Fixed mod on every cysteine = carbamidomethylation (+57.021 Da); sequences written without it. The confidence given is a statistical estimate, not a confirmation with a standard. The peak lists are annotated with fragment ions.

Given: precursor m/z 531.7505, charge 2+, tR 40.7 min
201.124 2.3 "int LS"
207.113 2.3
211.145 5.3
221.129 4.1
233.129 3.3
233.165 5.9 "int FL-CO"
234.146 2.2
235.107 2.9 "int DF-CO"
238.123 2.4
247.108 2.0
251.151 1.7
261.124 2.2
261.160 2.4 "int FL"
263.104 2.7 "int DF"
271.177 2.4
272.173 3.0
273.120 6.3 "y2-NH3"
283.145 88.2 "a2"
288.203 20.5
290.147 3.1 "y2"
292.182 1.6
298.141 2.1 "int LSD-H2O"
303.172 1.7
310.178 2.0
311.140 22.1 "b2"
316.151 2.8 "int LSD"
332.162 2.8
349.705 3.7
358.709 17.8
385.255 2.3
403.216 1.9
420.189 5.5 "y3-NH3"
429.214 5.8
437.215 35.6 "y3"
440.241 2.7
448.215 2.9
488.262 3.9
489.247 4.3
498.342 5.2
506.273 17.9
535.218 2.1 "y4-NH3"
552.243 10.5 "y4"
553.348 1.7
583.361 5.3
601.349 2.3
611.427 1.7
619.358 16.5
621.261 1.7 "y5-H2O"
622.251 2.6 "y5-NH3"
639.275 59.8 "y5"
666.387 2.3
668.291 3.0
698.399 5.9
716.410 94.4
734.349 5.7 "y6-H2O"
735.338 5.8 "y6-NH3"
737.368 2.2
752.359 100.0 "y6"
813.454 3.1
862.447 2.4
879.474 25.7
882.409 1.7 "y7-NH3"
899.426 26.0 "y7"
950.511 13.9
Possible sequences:
  YFLSDFDR (prob. 0.99)
Precursor error: +4.4 ppm | Bond coverage: 6 of 7 | Protein's organism: Galleria mellonella | Measured neutral mass: 1061.486 Da | Residues the ladder does not order: D7-R8

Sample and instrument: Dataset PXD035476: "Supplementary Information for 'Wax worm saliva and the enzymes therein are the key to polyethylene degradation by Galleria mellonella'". Organism of origin: Galleria mellonella. The proteins were cleaved with trypsin. These spectra were measured on Q Exactive HF.